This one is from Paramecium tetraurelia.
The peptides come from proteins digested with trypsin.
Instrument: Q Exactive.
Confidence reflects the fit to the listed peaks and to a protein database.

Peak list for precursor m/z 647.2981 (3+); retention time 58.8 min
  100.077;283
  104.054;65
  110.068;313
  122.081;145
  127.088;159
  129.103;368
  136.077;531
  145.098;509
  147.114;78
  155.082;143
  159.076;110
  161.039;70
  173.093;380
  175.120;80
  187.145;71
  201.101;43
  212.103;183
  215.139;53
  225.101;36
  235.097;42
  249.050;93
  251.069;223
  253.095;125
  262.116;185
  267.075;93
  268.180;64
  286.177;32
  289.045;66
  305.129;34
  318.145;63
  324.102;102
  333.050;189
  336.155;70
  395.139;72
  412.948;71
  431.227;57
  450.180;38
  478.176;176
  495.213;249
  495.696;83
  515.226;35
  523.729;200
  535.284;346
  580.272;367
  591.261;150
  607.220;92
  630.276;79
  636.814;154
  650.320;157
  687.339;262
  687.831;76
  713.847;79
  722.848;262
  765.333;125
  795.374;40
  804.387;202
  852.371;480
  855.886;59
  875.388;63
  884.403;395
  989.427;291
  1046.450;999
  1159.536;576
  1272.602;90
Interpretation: ATGCYATIIGHSDDGTTTR
Match confidence: 0.99
Close rivals: none found
Modified residues: none | Precursor mass error: -0.9 ppm | Backbone bonds with an ion: 14 of 18 | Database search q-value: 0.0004 | Order taken from the database: A1-T2, G15-T18
Fragment ions: 1046.450: y10, 1159.536: y11, 136.077: immonium Y, 145.098: a2, 852.371: y8, 884.403: y17^2, 173.093: b2, 580.272: y11^2, 535.284: y5, 989.427: y9, 687.339: y13^2, 722.848: y14^2, 495.213: y9^2, 804.387: y15^2, 523.729: y10^2, 212.103: b3-H2O, 478.176: b5-H2O, 650.320: y6, 636.814: y12^2, 155.082: b2-H2O, 765.333: y7, 159.076: internal TG, 324.102: internal GCY, 175.120: y1, 713.847: y14-H2O^2, 395.139: internal GCYA, 187.145: internal TI-CO, 336.155: internal YAT, 161.039: internal GC, 318.145: internal YAT-H2O, 875.388: y17-H2O^2, 855.886: y16^2, 215.139: internal TI, 795.374: y15-H2O^2, 286.177: internal ATI